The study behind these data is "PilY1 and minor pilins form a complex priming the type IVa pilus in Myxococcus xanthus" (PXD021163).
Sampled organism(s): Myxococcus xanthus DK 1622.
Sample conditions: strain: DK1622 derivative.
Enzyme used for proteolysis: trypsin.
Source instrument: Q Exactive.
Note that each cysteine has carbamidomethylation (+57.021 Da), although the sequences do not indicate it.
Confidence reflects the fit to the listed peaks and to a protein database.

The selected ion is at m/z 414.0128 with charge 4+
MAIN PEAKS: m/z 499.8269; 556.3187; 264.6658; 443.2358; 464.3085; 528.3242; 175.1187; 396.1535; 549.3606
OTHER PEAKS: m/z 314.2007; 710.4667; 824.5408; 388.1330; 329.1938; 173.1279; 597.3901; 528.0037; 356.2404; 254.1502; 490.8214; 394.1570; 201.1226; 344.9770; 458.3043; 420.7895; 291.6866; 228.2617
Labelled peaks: [(173.1279, "int(SL-CO)"), (175.1187, "y1"), (201.1226, "int(SL)"), (329.1938, "b3"), (420.7895, "y7 2+"), (443.2358, "b4"), (458.3043, "y4"), (464.3085, "y8 2+"), (490.8214, "y9-H2O 2+"), (499.8269, "y9 2+"), (528.0037, "y14 3+"), (528.3242, "a5"), (549.3606, "y10 2+"), (556.3187, "b5"), (710.4667, "y6-NH3")]
Proposed peptide: ATRNIVASLLRLVAR
Estimated confidence: very high, 99%
Modifications: none; Chemical formula: C72H133N25O19; Calculated mass: 1652.0210 Da; Mass error: +0.7 ppm; Bonds covered: 9 of 14; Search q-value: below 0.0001; Protein match: Peptidase, M14 family (MXAN_0964, Q1DDP8); Organism: Myxococcus xanthus; Order not shown by the fragments: T2-R3, L9-R11, L12-A14